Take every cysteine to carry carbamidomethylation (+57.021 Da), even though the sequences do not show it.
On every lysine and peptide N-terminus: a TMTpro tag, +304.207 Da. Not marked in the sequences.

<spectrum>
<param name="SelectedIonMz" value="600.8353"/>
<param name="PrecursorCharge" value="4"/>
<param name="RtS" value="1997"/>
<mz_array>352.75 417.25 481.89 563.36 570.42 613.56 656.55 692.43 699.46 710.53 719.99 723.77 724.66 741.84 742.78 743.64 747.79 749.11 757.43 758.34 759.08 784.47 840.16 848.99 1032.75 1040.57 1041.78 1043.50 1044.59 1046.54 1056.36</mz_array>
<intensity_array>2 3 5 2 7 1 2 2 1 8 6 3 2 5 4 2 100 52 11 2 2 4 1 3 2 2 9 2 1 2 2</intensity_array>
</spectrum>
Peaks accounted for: y4 2+ = 417.25; y5 2+ = 481.89; y9 3+ = 570.42; y11 3+ = 656.55; b3 = 692.43; b4 = 749.11; b7 2+ = 719.99; b8 2+ = 784.47; b9 2+ = 848.99; b10 3+ = 710.53
Sequence: EEEGQKEEEKPR, 99%
Mods: only the fixed ones | Elemental formula: C84[13C]21H173N21[15N]6O35 | Calculated mass: 2399.3114 Da | Intensity explained: 37% | Bond coverage: 7 of 11 | Protein's organism: Mus musculus | Order taken from the database: Q5-E7, P11-R12

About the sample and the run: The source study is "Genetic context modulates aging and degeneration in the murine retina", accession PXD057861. Species of origin: Mus musculus. Proteomics part of a multi-omics study of retinal aging across nine genetically diverse mouse strains (C57BL/6J, 129S1/SvImJ, NZO/HlLtJ, WSB/EiJ, CAST/EiJ, PWK/PhJ, NOD/ShiLtJ, A/J, BALB/cJ) at 4, 12 and 18+ months in both sexes. Retinal samples were randomized into TMTpro 16-plex multiplexes with a pooled carrier channel, so each run mixes strains and ages. Recorded for this sample: material: retina; mixed conditions: nine mouse strains at 4, 12 and 18 months, both sexes, plus pooled carrier channel. Enzyme used for proteolysis: trypsin. MS2 spectra: CID, acquired on Orbitrap Eclipse. Fragment tolerance: 0.5 m/z.